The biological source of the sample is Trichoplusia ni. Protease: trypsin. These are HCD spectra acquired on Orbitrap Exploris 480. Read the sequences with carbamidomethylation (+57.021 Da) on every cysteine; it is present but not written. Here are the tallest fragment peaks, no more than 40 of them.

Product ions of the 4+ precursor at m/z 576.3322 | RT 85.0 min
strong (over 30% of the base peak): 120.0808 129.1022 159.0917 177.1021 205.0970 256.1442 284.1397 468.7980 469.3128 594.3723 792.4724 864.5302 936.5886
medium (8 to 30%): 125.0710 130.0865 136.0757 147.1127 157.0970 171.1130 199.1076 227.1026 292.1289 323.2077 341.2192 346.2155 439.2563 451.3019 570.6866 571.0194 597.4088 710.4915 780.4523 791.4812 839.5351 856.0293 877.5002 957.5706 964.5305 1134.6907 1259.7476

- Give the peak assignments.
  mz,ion
120.0808,imm. F
129.1022,y1-H2O
130.0865,y1-NH3
147.1127,y1
159.0917,imm. W
171.1130,internal VA
177.1021,a2
199.1076,internal PT
205.0970,b2
227.1026,internal PE
256.1442,internal PW-CO
284.1397,internal PW
292.1289,b3
323.2077,internal KPP
451.3019,y4-H2O
468.7980,y8^2+
469.3128,y4
594.3723,internal PGRVAI
597.4088,y5
710.4915,y6
839.5351,y7
864.5302,y16^2+
936.5886,y8
957.5706,y17^2+
1134.6907,y10

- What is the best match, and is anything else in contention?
  1. GFSPWPGRVAIPTPELKPPKK: very high, 99%

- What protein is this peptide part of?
  Cytokine-like nuclear factor N-PAC (LOC113502935, A0A7E5WIG1), residues 17 to 37.

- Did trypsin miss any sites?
  After R8 and K20; 2 in total.

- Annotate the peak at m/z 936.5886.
  The signal at m/z 936.5886 corresponds to y8, namely the last 8 residues (PELKPPKK), charge 1+.